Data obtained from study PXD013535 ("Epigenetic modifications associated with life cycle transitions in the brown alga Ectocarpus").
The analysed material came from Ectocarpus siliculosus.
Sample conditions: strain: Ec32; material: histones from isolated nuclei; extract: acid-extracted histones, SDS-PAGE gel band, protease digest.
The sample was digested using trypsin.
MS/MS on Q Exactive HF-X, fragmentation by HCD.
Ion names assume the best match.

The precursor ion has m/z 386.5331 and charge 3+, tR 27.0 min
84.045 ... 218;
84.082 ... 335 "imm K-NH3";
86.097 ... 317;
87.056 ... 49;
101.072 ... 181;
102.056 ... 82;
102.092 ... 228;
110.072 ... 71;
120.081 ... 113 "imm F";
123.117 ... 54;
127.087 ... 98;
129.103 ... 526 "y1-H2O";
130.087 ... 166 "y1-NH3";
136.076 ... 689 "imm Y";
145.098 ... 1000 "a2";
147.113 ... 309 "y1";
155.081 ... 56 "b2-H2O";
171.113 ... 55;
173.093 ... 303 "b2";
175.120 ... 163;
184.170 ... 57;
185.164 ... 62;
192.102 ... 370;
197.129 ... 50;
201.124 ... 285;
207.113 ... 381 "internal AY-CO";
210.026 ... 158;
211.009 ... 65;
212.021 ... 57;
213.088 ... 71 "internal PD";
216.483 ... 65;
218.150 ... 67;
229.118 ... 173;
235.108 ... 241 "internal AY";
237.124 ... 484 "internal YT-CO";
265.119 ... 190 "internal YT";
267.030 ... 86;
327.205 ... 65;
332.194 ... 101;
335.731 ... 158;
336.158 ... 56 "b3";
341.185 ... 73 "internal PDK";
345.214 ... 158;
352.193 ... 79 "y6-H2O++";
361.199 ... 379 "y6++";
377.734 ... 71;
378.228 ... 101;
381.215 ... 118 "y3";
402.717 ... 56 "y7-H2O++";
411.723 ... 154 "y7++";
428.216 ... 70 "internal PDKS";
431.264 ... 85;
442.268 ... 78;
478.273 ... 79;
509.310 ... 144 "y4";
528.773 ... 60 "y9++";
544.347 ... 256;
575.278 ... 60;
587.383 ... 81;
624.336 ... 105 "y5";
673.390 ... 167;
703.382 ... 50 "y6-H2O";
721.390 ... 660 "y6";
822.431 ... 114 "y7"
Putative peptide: TAYTPDKSFK (secure, 99%)
Mods: none
Chemical formula: C53H80N12O17
Mass error: +0.9 ppm
Measured neutral mass: 1156.577 Da
Residues the ladder does not order: S8-F9